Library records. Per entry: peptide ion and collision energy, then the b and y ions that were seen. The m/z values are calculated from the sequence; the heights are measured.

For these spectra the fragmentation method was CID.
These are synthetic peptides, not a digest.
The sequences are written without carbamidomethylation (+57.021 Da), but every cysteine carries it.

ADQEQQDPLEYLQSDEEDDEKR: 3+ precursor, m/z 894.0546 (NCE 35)
303.214 2 y2
315.130 6 b3
432.257 4 y3
444.173 11 b4
460.701 5 y7²⁺
518.215 3 y8²⁺
547.283 4 y4
561.731 17 y9²⁺
572.231 11 b5
625.760 7 y10²⁺
662.310 4 y5
682.302 15 y11²⁺
700.290 17 b6
763.834 26 y12²⁺
791.353 3 y6
815.317 16 b7
828.355 10 y13²⁺
884.897 19 y14²⁺
920.396 3 y7
933.424 78 y15²⁺
990.937 100 y16²⁺
1025.453 2 b9
1054.966 64 y17²⁺
1118.996 47 y18²⁺
1122.455 4 y9
1154.496 7 b10
1183.517 50 y19²⁺
1247.546 3 y20²⁺
1250.513 2 y10
1317.559 2 b11
1363.597 1 y11
1430.643 2 b12
1526.661 1 y12
1558.702 2 b13

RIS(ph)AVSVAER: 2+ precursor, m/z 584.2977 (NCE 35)
175.119 23 y1
270.192 24 b2
304.162 13 y2
347.668 3 b6²⁺
366.206 1 y7²⁺
375.199 27 y3
397.202 2 b7²⁺
432.721 5 b8²⁺
437.191 5 b3
449.705 1 y8²⁺
474.267 19 y4
497.242 4 b9²⁺
506.247 10 y9²⁺
508.228 7 b4
561.299 78 y5
607.296 44 b5
660.367 31 y6
694.328 3 b6
731.405 100 y7
793.397 7 b7
864.434 12 b8
898.403 23 y8
993.477 22 b9
1011.487 4 y9

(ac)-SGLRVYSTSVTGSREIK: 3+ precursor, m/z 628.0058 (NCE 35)
260.197 12 y2
345.201 3 y6²⁺
395.725 8 y7²⁺
403.214 4 b7²⁺
445.259 5 y8²⁺
456.257 1 b4
488.775 10 y9²⁺
539.299 2 y10²⁺
545.341 10 y4
555.325 4 b5
582.815 1 y11²⁺
597.312 10 b11²⁺
664.346 1 y12²⁺
669.338 1 b13²⁺
689.394 24 y6
713.880 2 y13²⁺
718.388 8 b6
747.389 5 b14²⁺
790.442 35 y7
791.931 19 y14²⁺
805.420 7 b7
811.910 100 b15²⁺
868.452 35 b16²⁺
876.984 5 y16²⁺
889.510 7 y8
906.468 6 b8
976.542 7 y9
993.500 11 b9
1092.568 5 b10

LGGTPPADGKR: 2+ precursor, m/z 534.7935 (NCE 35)
171.113 2 b2
175.119 2 y1
228.134 3 b3
322.180 3 y6²⁺
329.182 15 b4
360.235 11 y3
370.706 72 y7²⁺
421.230 7 y8²⁺
426.235 1 b5
449.741 8 y9²⁺
475.262 3 y4
478.251 13 y10²⁺
523.287 3 b6
546.299 2 y5
643.352 12 y6
709.352 7 b8
740.405 100 y7
841.453 1 y8
894.468 2 b10
898.474 1 y9
955.496 1 y10

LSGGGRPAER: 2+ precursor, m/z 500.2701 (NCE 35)
175.119 34 y1
201.123 9 b2
258.145 4 b3
304.162 4 y2
314.680 5 y5²⁺
315.166 2 b4
343.191 2 y6²⁺
372.188 6 b5
400.212 18 y8²⁺
413.214 5 b9²⁺
443.728 19 y9²⁺
472.251 67 y4
528.289 29 b6
625.342 9 b7
685.374 1 y6
696.379 6 b8
799.417 4 y8
825.421 100 b9
886.449 1 y9

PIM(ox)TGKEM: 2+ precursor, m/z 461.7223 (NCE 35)
150.058 8 y1
211.144 33 b2
279.101 10 y2
322.675 3 b6²⁺
356.654 3 y6²⁺
358.180 33 b3
387.197 45 b7²⁺
407.196 7 y3
413.196 11 y7²⁺
464.217 1 y4
516.249 6 b5
565.265 34 y5
644.344 23 b6
712.300 100 y6
773.386 12 b7
825.384 10 y7

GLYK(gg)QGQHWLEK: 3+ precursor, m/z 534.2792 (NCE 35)
171.113 3 b2
276.155 2 y2
288.661 2 b4²⁺
334.176 2 b3
356.692 3 y5²⁺
389.239 2 y3
449.233 10 y7²⁺
513.262 11 y8²⁺
513.759 6 b8²⁺
575.319 4 y4
576.314 4 b4
606.799 2 b9²⁺
634.331 29 y9²⁺
663.341 3 b10²⁺
704.373 3 b5
712.378 4 y5
715.862 100 y10²⁺
727.862 6 b11²⁺
897.458 2 y7
1025.516 1 y8